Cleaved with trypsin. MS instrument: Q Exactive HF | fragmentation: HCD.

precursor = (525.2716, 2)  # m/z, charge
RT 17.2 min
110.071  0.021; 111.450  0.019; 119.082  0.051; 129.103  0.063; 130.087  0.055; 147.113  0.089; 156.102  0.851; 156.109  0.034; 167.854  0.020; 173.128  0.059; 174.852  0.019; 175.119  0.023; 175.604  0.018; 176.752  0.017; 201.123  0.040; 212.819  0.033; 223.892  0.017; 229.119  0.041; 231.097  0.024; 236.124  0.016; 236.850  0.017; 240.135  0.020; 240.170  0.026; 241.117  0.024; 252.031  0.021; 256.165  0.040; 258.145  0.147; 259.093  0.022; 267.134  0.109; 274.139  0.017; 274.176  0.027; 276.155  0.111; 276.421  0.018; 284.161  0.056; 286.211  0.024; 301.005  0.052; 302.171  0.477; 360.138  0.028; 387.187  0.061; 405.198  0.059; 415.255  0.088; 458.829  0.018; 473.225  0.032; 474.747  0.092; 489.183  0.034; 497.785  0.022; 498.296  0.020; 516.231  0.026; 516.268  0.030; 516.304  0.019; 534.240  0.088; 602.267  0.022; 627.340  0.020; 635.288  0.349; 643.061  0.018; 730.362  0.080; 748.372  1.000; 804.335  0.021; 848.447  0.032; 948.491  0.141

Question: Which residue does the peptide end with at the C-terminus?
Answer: It is lysine (K).

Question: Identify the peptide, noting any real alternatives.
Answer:
  TK[Lactyl]LTEEEK 90%

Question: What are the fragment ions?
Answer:
  748.372 y6
  302.171 b2
  635.288 y5
  258.145 y2-H2O
  948.491 y7
  276.155 y2
  474.747 y7 2+
  147.113 y1
  534.240 y4
  415.255 b3
  730.362 y6-H2O
  129.103 y1-H2O
  387.187 y3-H2O
  405.198 y3
  284.161 b2-H2O
  130.087 y1-NH3
  489.183 internal TEEE
  473.225 internal LTEE
  516.268 precursor-H2O 2+
  360.138 internal TEE
  274.176 a2
  516.231 y4-H2O
  231.097 internal TE
  259.093 internal EE
  627.340 b5-H2O
  498.296 b4-H2O
  516.304 b4

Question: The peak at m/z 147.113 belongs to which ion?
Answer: Peak m/z 147.113 -> y1: the last residue (K), charge 1+.